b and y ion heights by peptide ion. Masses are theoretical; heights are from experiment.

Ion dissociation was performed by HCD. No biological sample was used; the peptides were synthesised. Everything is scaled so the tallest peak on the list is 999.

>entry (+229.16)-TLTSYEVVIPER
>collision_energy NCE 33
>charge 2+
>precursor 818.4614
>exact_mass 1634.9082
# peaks
175.119   999 <y1>
331.218   619 <b1>
401.214   819 <y3>
444.302   380 <b2>
514.298   240 <y4>
545.350   280 <b3>
613.367   160 <y5>
632.382   210 <b4>
712.435   380 <y6>
795.445   220 <b5>
841.478   100 <y7>
924.488   719 <b6>
1004.541   120 <y8>
1023.556   559 <b7>
1091.573   270 <y9>
1122.624   589 <b8>
1192.621   310 <y10>
1235.708   360 <b9>
1305.705   280 <y11>
1461.804   80 <b11>
END

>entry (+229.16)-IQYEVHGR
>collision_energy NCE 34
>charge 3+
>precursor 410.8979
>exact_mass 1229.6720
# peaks
175.119   370 <y1>
185.103   460 <y3^2>
232.140   410 <y2>
234.638   170 <y4^2>
343.254   410 <b1>
369.199   879 <y3>
468.268   559 <y4>
471.313   999 <b2>
597.310   240 <y5>
634.376   470 <b3>
760.374   80 <y6>
763.419   400 <b4>
862.487   60 <b5>
888.432   20 <y7>
END

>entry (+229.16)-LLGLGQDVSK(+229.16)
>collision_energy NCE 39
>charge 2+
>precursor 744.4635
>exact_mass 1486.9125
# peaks
343.254   999 <b1>
376.276   310 <y1>
456.338   490 <b2>
463.308   430 <y2>
513.360   460 <b3>
562.376   549 <y3>
626.444   250 <b4>
677.403   160 <y4>
683.465   110 <b5>
805.462   80 <y5>
811.524   80 <b6>
862.483   310 <y6>
926.551   320 <b7>
975.567   80 <y7>
1025.619   80 <b8>
1032.589   290 <y8>
1112.651   40 <b9>
1145.673   230 <y9>
END

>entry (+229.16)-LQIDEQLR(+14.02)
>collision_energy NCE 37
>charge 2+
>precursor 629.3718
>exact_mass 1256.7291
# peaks
189.135   899 <y1>
302.219   70 <y2>
343.254   559 <b1>
430.277   300 <y3>
471.313   559 <b2>
559.320   999 <y4>
584.397   310 <b3>
674.347   200 <y5>
699.424   999 <b4>
787.431   200 <y6>
828.466   490 <b5>
915.489   450 <y7>
956.525   619 <b6>
1069.609   190 <b7>
END

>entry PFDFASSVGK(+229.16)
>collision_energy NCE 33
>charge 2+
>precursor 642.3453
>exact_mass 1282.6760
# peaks
245.128   250 <b2>
360.155   999 <b3>
376.276   260 <y1>
433.297   899 <y2>
507.224   230 <b4>
532.366   380 <y3>
578.261   180 <b5>
619.398   579 <y4>
665.293   50 <b6>
706.430   929 <y5>
752.325   20 <b7>
777.467   529 <y6>
924.535   200 <y7>
1039.562   230 <y8>
1186.631   40 <y9>
END

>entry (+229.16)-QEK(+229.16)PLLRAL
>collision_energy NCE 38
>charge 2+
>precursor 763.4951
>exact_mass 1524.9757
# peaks
358.229   549 <b1>
359.240   220 <y3>
471.295   50 <b4^2>
487.271   579 <b2>
520.363   639 <y7^2>
527.837   420 <b5^2>
584.379   599 <b6^2>
584.884   300 <y8^2>
662.429   999 <b7^2>
682.461   669 <y6>
697.948   230 <b8^2>
844.529   340 <b3>
1039.719   400 <y7>
1054.666   150 <b5>
1167.750   140 <b6>
1168.761   290 <y8>
END

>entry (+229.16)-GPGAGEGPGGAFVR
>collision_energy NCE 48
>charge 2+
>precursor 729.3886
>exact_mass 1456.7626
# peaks
175.119   999 <y1>
274.187   130 <y2>
287.192   639 <b1>
384.244   50 <b2>
421.256   100 <y3>
441.266   290 <b3>
492.293   50 <y4>
512.303   390 <b4>
549.314   50 <y5>
569.324   320 <b5>
586.296   40 <y13^2>
606.336   30 <y6>
698.367   420 <b6>
703.389   120 <y7>
755.389   609 <b7>
760.410   380 <y8>
889.453   20 <y9>
909.463   50 <b9>
946.474   40 <y10>
966.484   150 <b10>
1017.511   30 <y11>
1037.521   60 <b11>
1074.533   50 <y12>
1171.585   50 <y13>
END

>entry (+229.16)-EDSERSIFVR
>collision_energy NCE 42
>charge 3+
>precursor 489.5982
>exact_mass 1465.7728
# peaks
175.119   999 <y1>
274.187   150 <y2>
359.213   210 <b1>
389.240   200 <y6^2>
421.256   440 <y3>
423.711   220 <b5^2>
467.227   300 <b6^2>
474.240   719 <b2>
497.277   569 <y8^2>
523.769   270 <b7^2>
534.340   190 <y4>
554.791   110 <y9^2>
561.272   250 <b3>
597.304   230 <b8^2>
621.372   430 <y5>
646.838   70 <b9^2>
690.314   150 <b4>
1046.532   10 <b7>
END

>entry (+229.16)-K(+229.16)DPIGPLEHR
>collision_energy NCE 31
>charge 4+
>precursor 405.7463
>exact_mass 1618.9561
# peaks
156.593   30 <y2^2>
175.119   140 <y1>
294.218   40 <b1^2>
312.178   250 <y2>
326.182   100 <y5^2>
351.731   909 <b2^2>
354.693   70 <y6^2>
400.258   470 <b3^2>
441.220   270 <y3>
456.800   190 <b4^2>
485.310   999 <b5^2>
533.837   20 <b6^2>
554.305   260 <y4>
590.379   40 <b7^2>
651.357   100 <y5>
654.900   20 <b8^2>
702.455   10 <b2>
708.379   200 <y6>
821.463   10 <y7>
END

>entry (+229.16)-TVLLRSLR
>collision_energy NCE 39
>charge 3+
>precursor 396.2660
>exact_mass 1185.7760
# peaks
175.119   679 <y1>
266.172   30 <y4^2>
288.203   80 <y2>
322.714   40 <y5^2>
331.218   719 <b1>
375.235   370 <y3>
379.256   100 <y6^2>
406.781   170 <b5^2>
428.790   90 <y7^2>
430.286   999 <b2>
450.297   60 <b6^2>
531.336   20 <y4>
543.370   430 <b3>
644.420   20 <y5>
656.454   70 <b4>
757.504   20 <y6>
856.573   20 <y7>
END

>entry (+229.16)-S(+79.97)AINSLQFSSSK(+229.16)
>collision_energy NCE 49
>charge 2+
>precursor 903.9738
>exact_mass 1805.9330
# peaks
376.276   999 <y1>
397.169   849 <b1>
463.308   619 <y2>
468.206   60 <b2>
550.340   430 <y3>
581.290   50 <b3>
637.372   420 <y4>
784.440   210 <y5>
912.499   60 <y6>
END